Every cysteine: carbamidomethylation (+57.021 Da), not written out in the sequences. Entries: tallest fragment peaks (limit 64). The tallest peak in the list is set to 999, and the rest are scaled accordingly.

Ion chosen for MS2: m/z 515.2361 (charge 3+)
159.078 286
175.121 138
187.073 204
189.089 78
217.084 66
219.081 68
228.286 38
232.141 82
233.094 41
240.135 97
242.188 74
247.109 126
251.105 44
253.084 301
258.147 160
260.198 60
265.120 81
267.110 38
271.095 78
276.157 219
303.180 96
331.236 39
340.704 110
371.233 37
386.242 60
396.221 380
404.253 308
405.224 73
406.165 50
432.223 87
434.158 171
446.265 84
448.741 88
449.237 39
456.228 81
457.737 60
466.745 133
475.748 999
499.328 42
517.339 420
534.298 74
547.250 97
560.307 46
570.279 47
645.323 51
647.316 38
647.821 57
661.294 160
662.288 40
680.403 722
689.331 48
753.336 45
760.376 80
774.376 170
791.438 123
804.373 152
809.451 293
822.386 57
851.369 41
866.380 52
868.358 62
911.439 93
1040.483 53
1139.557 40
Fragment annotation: {"175.121": "y1 +R", "303.180": "y2 +Q", "432.223": "y3 +E", "547.250": "y4 +D", "661.294": "y5 +N", "774.376": "y6 +L", "911.439": "y7 +H", "456.228": "y7^2", "1040.483": "y8 +E", "1139.557": "y9 +V", "570.279": "y9^2", "187.073": "b2 +GE", "159.078": "a2"}
Sequences that fit:
- GEAM[Oxidation]VEHLNDEQR	very strong
Mods: oxidation on M4 | Elemental formula: C61H98N20O25S | Calculated monoisotopic mass: 1542.6733 Da | Error: +8.5 ppm | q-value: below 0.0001 | Source protein: Short-chain dehydrogenase/reductase (BmSDR1, D4Q9I1) | Position in protein: 209-221 | Neutral mass: 1542.686 Da | Order not shown by the fragments: G1-E2, A3-M4

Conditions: Species: Bombyx mori. Conditions of this sample: material: whole animal; time: egg, freshly laid (white); stage: egg. Enzyme: trypsin. For these measurements the instrument was Orbitrap Exploris 480 and fragmentation was done by HCD.